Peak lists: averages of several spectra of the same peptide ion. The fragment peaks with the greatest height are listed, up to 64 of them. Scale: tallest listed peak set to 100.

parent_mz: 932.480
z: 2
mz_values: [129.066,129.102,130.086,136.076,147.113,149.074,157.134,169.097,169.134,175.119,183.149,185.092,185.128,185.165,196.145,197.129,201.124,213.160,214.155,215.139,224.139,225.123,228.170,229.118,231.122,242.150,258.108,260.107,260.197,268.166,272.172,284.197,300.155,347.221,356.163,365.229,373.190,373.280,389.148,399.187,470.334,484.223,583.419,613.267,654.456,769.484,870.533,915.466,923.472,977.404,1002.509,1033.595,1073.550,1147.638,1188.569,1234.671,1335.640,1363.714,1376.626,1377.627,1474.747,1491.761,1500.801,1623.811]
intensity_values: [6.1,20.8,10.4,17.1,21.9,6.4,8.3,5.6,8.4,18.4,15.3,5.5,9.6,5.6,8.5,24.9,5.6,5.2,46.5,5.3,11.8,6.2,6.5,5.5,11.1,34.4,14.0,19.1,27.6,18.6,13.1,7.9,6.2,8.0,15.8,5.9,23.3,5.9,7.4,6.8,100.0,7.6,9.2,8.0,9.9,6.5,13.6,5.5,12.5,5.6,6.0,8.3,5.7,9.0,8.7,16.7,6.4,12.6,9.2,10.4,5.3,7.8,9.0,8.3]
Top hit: QLMQESNYTDALPLLK
Confidence: 99%
Organism: Escherichia coli
Assignments: 147.113 y1 | 260.197 y2 | 373.280 y3 | 470.334 y4 | 583.419 y5 | 654.456 y6 | 769.484 y7 | 870.533 y8 | 1033.595 y9 | 1147.638 y10 | 1234.671 y11 | 1363.714 y12 | 1491.761 y13 | 242.150 b2 | 373.190 b3 | 129.102 y1-H2O | 130.086 y1-NH3 | 1474.747 y13-NH3 | 224.139 b2-H2O | 225.123 b2-NH3 | 356.163 b3-NH3 | 484.223 b4-NH3 | 613.267 b5-NH3 | 977.404 b8-NH3 | 1376.626 b12-H2O | 214.155 a2 | 923.472 p-H2O++ | 157.134 int AL-CO | 185.128 int AL | 258.108 int QE | 260.107 int MQ | 300.155 int DAL | 389.148 int MQE | 136.076 immonium Y | 1377.627 b12-H2O isotope

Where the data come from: The sample material stems from Escherichia coli. MS2 fragmentation method: HCD.